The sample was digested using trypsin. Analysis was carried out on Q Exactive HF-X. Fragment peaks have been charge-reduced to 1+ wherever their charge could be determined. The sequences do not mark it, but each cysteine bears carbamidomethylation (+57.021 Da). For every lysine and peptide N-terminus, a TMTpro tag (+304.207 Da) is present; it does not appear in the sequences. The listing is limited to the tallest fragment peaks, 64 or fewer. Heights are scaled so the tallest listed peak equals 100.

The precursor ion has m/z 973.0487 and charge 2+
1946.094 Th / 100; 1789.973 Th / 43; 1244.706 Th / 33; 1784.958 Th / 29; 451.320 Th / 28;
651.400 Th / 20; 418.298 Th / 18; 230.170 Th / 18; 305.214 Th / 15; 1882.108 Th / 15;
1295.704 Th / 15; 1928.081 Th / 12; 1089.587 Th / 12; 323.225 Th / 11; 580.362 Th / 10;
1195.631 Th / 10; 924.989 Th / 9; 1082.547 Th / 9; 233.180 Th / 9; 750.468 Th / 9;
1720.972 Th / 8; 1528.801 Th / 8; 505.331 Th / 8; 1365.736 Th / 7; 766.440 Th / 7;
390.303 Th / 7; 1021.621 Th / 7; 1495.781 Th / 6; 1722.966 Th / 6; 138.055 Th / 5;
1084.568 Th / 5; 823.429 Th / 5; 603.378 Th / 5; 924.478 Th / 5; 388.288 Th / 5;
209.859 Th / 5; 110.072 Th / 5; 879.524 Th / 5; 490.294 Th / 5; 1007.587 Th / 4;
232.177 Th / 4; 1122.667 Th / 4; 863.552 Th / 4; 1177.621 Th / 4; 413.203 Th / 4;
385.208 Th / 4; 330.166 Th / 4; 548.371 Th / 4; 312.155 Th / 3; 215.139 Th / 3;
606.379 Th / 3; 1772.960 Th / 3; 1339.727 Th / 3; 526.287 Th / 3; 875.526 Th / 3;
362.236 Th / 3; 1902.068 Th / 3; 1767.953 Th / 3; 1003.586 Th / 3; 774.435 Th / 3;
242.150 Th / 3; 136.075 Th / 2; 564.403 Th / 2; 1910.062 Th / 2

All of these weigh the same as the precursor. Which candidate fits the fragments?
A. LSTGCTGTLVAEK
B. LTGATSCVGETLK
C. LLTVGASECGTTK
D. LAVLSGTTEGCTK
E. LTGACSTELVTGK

A

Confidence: 0.99
Peak identities: 305.214 -> intact tag, 390.303 -> a1+, 418.298 -> b1+, 451.320 -> y1+, 505.331 -> b2+, 580.362 -> y2+, 606.379 -> b3+, 651.400 -> y3+, 750.468 -> y4+, 823.429 -> b5+, 863.552 -> y5+, 924.478 -> b6+, 1021.621 -> y7+, 1082.547 -> b8+, 1122.667 -> y8+, 1177.621 -> b9-H2O+, 1195.631 -> b9+, 1339.727 -> y10+, 1365.736 -> b11+